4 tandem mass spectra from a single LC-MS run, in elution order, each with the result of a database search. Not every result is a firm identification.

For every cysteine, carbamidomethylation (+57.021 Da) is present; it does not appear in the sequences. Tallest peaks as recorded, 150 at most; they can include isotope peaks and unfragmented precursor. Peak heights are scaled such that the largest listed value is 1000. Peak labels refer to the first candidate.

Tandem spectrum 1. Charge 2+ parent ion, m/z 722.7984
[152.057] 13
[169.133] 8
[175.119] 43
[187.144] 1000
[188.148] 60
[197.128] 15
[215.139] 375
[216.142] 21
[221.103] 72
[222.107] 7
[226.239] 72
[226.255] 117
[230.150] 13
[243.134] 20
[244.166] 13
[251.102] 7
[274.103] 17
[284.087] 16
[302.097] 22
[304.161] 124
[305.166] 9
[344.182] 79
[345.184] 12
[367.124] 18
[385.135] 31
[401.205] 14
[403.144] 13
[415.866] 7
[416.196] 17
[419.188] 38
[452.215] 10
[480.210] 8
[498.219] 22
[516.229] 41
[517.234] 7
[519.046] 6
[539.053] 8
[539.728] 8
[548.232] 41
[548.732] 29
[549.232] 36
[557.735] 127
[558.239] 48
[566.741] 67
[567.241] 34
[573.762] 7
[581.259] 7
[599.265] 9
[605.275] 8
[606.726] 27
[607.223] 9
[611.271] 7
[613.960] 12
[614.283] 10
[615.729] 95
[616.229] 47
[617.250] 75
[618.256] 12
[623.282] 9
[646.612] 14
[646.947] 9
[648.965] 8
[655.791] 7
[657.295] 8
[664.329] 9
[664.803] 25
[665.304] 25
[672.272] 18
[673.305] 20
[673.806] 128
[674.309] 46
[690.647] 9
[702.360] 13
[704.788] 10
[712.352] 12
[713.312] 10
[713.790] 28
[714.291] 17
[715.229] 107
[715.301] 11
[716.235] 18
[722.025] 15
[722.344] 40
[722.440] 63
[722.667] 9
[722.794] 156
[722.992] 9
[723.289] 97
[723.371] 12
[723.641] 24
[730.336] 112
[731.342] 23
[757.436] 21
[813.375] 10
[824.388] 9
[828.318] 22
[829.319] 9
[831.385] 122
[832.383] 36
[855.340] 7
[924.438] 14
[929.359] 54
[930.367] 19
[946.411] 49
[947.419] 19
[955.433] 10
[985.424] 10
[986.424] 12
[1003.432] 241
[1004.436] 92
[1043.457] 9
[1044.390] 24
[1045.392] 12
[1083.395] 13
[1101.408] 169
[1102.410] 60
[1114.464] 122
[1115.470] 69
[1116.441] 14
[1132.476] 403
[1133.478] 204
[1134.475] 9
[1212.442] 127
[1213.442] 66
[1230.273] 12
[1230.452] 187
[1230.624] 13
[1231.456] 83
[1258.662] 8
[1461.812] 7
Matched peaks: no ion series assigned
Proposed peptides: no peptide assigned

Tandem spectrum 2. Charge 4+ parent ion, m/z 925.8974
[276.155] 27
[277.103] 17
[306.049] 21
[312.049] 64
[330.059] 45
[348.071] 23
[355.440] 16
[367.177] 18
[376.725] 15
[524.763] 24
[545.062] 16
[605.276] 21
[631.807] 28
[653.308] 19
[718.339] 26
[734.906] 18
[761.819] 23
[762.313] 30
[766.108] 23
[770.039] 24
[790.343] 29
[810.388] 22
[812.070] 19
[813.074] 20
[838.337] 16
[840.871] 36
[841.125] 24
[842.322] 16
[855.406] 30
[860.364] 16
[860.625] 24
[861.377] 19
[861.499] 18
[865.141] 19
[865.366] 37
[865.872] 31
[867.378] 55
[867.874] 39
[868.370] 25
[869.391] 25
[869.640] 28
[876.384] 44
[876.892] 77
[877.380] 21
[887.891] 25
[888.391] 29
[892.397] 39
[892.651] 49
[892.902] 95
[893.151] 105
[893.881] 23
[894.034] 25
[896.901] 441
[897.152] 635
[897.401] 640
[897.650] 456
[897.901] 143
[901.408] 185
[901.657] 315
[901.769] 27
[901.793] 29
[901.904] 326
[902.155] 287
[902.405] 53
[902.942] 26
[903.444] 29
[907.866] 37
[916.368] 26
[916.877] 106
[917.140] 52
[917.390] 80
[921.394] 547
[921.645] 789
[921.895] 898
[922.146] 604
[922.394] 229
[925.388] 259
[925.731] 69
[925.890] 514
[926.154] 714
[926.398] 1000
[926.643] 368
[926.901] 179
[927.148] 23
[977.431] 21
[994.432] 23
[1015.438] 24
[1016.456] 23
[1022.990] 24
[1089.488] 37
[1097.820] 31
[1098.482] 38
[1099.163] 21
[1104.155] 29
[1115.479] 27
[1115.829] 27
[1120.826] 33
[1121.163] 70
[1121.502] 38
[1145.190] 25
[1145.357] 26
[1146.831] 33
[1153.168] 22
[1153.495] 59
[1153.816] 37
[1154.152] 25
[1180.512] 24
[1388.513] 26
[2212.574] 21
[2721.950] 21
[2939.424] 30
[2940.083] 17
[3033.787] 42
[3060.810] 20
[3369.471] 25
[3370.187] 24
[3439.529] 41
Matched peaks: no ion series assigned
Proposed peptides: unassigned

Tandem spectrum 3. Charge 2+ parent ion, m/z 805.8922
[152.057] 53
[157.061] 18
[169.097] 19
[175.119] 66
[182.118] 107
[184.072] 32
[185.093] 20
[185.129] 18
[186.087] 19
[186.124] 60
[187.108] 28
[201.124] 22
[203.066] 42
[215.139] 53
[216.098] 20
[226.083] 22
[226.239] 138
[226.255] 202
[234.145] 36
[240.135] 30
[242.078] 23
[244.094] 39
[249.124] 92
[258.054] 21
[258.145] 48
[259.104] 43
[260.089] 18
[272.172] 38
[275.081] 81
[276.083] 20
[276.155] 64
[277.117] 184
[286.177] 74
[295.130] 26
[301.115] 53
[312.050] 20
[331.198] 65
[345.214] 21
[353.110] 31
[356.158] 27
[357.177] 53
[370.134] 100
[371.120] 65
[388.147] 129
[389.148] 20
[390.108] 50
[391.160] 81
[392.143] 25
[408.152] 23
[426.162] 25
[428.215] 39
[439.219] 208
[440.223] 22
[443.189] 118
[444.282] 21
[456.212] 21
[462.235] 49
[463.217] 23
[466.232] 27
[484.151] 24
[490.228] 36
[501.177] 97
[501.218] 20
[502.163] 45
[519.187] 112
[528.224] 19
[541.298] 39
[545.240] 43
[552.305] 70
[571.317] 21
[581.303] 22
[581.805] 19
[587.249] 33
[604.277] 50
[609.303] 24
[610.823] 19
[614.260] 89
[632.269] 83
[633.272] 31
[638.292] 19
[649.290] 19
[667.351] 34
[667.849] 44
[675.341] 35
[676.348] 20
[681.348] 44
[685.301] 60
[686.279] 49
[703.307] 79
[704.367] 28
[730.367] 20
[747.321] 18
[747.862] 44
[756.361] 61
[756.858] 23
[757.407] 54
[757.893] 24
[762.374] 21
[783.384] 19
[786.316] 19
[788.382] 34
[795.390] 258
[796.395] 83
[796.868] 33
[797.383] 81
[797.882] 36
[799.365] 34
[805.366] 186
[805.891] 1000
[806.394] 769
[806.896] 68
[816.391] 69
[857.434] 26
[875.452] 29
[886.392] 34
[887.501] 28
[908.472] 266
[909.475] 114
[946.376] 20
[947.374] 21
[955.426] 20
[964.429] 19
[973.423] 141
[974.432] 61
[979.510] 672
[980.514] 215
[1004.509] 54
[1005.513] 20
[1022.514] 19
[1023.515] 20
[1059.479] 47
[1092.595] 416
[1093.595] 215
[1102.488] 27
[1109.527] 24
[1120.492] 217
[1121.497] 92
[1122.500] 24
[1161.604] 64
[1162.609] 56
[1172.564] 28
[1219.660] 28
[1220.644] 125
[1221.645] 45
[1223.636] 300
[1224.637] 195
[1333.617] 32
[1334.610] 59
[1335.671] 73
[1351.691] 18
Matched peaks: no ion series assigned
Proposed peptides: no reliable match

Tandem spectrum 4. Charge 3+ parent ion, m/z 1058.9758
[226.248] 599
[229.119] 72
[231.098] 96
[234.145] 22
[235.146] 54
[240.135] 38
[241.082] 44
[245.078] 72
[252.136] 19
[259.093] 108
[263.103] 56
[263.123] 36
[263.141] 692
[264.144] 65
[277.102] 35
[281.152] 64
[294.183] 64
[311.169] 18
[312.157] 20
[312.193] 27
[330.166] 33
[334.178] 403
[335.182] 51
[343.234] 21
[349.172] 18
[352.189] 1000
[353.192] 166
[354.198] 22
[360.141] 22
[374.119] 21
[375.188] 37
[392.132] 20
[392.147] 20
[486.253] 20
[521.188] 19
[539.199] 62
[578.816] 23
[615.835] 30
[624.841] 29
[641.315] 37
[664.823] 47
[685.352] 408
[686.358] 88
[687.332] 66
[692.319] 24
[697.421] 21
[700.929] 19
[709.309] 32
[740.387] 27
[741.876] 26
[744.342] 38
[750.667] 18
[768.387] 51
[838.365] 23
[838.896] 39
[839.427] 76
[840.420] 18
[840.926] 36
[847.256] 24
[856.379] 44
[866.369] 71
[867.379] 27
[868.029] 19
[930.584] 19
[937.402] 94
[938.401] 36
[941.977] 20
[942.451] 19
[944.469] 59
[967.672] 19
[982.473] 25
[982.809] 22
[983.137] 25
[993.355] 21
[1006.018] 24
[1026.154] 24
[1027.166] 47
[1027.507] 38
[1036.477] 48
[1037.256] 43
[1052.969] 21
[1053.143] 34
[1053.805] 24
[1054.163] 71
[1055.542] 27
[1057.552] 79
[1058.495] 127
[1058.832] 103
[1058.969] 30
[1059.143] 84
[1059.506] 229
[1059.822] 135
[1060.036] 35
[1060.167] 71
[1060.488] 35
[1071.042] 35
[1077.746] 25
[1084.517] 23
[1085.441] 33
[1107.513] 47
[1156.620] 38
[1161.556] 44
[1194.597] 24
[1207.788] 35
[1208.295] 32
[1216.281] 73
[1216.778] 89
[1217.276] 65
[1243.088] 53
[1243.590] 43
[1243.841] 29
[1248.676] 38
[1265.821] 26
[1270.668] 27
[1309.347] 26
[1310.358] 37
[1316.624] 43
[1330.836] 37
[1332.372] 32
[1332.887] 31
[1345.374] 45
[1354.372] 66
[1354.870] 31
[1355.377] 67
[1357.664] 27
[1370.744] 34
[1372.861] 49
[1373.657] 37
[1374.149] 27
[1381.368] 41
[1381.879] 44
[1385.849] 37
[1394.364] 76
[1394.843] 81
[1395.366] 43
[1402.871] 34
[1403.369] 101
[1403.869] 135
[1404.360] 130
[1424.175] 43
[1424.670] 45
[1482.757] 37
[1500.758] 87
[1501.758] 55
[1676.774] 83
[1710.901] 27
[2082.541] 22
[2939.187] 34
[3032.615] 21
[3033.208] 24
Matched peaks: no ion series assigned
Proposed peptides: unidentified

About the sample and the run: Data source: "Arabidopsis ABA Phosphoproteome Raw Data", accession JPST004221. Source organism: Arabidopsis thaliana. The sample: strain: Col-0; genotype: wild type; material: root; treatment: abscisic acid (ABA); dose: 50 µM; time: 0 min; extract: phosphopeptide enrichment (HAMMOC). Peptides were produced with trypsin as the protease. Instrument: Q Exactive (fragmentation by HCD).